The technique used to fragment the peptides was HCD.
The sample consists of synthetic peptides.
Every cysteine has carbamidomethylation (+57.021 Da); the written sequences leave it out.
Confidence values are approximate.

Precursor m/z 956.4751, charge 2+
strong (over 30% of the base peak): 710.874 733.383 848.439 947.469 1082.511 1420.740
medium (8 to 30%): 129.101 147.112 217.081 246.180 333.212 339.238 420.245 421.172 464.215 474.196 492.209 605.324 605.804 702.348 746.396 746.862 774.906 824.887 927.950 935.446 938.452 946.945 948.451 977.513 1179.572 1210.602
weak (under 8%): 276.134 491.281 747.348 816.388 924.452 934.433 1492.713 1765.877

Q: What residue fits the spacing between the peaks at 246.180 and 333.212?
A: Between the peaks lies a gap of 87.032, matching serine (S), for which the residue mass is 87.032.

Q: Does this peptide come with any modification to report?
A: None to report.

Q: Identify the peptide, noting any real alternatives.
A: SEFGAPIKFSDQNASSVK
Assignment confidence: confident
Other candidates: none

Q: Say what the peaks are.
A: 710.87 is y13^2, 848.44 is y16^2, 1420.74 is y13, 947.47 is precursor-H2O^2, 1082.51 is y10, 733.38 is y7, 492.21 is b5, 1210.60 is y11, 1179.57 is b11, 935.45 is y9, 746.40 is y14^2, 421.17 is b4, 774.91 is y15^2, 746.86 is b14^2, 420.25 is y4, 333.21 is y3, 464.22 is a5, 339.24 is int. PIK, 702.35 is b7, 129.10 is y1-H2O, 217.08 is b2, 977.51 is b9, 474.20 is b5-H2O, 246.18 is y2, 147.11 is y1, 605.80 is y11^2, 824.89 is b16-H2O^2, 605.32 is y6, 1492.71 is b14, 276.13 is int. FGA, 491.28 is y5